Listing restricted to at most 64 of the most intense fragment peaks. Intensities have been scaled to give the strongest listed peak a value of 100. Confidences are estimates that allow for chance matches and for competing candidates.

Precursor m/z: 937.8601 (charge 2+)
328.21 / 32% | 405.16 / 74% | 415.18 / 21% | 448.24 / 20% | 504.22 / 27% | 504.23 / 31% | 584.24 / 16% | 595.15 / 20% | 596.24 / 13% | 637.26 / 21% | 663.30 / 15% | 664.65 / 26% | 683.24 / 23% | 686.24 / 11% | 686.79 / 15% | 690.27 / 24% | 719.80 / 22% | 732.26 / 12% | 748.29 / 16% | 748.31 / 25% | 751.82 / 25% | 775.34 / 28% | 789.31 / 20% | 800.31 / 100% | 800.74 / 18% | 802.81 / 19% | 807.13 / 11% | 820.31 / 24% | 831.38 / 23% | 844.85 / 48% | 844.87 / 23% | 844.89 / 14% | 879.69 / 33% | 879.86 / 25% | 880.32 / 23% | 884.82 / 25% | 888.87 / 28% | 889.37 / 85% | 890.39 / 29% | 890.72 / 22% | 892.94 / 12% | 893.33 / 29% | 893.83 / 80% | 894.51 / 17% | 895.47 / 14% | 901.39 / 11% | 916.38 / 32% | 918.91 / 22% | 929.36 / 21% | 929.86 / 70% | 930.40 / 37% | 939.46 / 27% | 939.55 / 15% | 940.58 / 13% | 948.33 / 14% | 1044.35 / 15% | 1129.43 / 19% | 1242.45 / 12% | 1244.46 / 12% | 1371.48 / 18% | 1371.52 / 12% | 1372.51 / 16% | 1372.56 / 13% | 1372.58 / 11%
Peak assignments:
y4: 405.16
y5: 504.23
y7: 748.29
y9: 1044.35
b8: 831.38
b11: 1242.45
b12: 1371.48
b12^2: 686.24
b14^2: 800.31
b16^2: 893.33
b12-H3PO4^2: 637.26
b13-H3PO4: 1372.58
b13-H3PO4^2: 686.79
b15-NH3^2: 820.31
b16-NH3^2: 884.82
precursor-H3PO4^2: 888.87
precursor-NH3^2: 929.36
int(EVEG): 415.18
Likeliest peptide: RAVSEGC[Carbamidomethyl]AS[Phospho]EDEVEGEA, 90%
Chemical formula: C69H112N21O36PS; Theoretical neutral mass: 1873.7037 Da; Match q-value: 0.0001; Protein: TBC1 domain family member 2A (TBC1D2, Q9BYX2); Position in protein: 912-928; Neutral mass: 1873.706 Da; Stretches of unproven order: R1-A8, S9-E10, G15-E16

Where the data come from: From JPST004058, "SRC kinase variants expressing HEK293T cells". The sample was sourced from Homo sapiens. Sample conditions: strain: HEK293T; material: cell lysate; extract: TiO2 phosphopeptide enrichment; genotype: GFP only (control). Digestion protease: trypsin.